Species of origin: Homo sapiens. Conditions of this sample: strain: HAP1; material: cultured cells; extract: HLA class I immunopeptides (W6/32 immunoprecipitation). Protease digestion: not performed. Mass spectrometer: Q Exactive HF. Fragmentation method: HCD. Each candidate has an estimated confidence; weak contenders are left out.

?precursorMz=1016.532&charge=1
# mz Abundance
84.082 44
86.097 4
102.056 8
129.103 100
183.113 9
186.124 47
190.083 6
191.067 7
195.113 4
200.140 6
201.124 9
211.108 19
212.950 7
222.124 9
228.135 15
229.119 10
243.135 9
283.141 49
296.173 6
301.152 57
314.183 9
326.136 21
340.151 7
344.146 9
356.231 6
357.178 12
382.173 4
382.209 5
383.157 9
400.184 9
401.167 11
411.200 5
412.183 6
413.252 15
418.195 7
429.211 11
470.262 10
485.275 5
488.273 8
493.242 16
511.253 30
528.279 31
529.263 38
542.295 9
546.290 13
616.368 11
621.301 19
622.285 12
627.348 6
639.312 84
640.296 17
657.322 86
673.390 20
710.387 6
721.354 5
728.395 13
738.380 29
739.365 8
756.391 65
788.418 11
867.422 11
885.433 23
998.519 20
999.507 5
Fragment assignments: 488.273 = y4 | 616.368 = y5 +K | 673.390 = y6 +G | 788.418 = y7 +D | 229.119 = b2 +EV | 344.146 = b3 +D | 401.167 = b4 +G | 529.263 = b5 +K | 657.322 = b6 +Q | 756.391 = b7 +V | 885.433 = b8 +E | 243.135 = y2-H2O | 470.262 = y4-H2O | 383.157 = b4-H2O | 511.253 = b5-H2O | 639.312 = b6-H2O | 640.296 = b6-NH3 | 738.380 = b7-H2O | 739.365 = b7-NH3 | 867.422 = b8-H2O | 102.056 = a1 | 201.124 = a2 | 728.395 = a7 | 998.519 = parent-H2O | 999.507 = parent-NH3 | 186.124 = GK internal | 200.140 = QV-CO internal | 228.135 = QV internal | 301.152 = DGK internal | 314.183 = GKQ internal | 356.231 = KQV internal | 357.178 = QVE internal | 413.252 = GKQV internal | 429.211 = DGKQ internal | 485.275 = KQVE internal | 84.082 = immonium K-NH3 | 86.097 = immonium L/I
Leading candidate: EVDGKQVEL - almost certain, 99%
Mods: none
Molecular formula: C43H73N11O17
Theoretical neutral mass: 1015.5186 Da
Share of listed intensity explained: 66%
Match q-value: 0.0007
Order not shown by the fragments: E1-V2